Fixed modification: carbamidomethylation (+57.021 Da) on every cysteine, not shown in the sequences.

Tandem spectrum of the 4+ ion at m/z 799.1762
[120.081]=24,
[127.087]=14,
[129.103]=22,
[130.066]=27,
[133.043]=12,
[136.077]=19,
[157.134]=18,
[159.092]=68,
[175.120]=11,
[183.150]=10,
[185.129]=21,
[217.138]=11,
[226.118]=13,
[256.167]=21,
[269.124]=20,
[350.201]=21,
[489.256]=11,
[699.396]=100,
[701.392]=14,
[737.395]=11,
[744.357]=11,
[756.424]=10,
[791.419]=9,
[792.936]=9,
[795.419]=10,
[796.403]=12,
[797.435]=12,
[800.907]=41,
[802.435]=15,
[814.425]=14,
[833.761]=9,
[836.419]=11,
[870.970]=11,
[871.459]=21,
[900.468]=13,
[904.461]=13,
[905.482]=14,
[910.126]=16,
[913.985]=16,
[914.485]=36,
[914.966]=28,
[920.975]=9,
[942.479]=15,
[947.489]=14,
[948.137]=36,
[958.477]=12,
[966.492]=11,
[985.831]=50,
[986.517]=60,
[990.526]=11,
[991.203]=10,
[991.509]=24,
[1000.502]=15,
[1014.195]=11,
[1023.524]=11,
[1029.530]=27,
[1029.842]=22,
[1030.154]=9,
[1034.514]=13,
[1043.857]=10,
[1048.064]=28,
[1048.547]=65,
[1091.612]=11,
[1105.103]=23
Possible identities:
#1 ALALDESKNEVRVNSISPGNIWTPLWQR (high)
PTMs: none | Elemental formula: C142H225N41O43 | Calculated mass: 3192.6680 Da | Mass error: +2.4 ppm | Bonds covered: 8 of 27 | Protein match: L-fucose dehydrogenase-like (LOC110078559, A0A6J0TLX0) | Residues: 203-230 | Taxon: Pogona vitticeps | Observed mass: 3192.676 Da | Stretches of unproven order: A1-L2, L4-N9, E10-S17, P18-I21, W22-T23, P24-L25, W26-Q27
Annotated peaks: a2 = 157.134, imm. W = 159.092, y1 = 175.120, b2 = 185.129, b3 = 256.167, internal-PGN = 269.124, y5++ = 350.201, y3 = 489.256, y5 = 699.396, b17-NH3++ = 905.482, b17++ = 913.985, b9 = 942.479, y7 = 986.517

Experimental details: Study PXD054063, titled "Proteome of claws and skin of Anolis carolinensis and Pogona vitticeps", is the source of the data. The study covers Anolis carolinensis and Pogona vitticeps. Conditions of this sample: material: back skin. Proteins were subjected to digestion with trypsin. The measurements used Orbitrap Exploris 480 as the mass spectrometer and HCD for fragmentation.